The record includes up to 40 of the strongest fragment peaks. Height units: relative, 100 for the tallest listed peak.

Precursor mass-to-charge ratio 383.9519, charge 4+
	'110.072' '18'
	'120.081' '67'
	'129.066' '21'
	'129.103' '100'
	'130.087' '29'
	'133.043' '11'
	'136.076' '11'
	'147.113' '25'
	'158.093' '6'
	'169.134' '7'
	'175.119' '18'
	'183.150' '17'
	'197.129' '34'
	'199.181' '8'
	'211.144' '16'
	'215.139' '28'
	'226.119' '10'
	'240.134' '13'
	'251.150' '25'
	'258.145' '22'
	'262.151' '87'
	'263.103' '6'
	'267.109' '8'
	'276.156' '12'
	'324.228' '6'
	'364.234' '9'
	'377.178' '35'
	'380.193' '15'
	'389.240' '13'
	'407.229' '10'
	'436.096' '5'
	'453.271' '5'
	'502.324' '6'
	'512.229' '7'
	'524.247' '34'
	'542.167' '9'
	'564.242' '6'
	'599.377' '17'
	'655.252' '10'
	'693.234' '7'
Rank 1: LKEC(+57.02)C(+57.02)DKPLLEK (prob. 99%)
PTMs: carbamidomethylation on C4 and carbamidomethylation on C5
Calculated monoisotopic mass: 1531.7738 Da
Share of listed intensity explained: 30%
Species: Bos taurus
Precursor neutral mass: 1531.778 Da
Order taken from the database: L1-K7
Annotation: 129.103: y1-H2O+ | 130.087: y1-NH3+ | 147.113: y1+ | 258.145: y2-H2O+ | 599.377: y5+ | 389.240: y3+ | 276.156: y2+ | 133.043: Imm-C(cam) | 502.324: y4+

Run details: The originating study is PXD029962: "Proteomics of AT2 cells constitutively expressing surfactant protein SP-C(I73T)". The specimen is from Mus musculus. Sample conditions: strain: C57BL/6J; material: isolated lung alveolar type 2 cells; genotype: wild type (WT/CreERT). Digested with trypsin. Data were collected with HCD fragmentation on Q Exactive HF.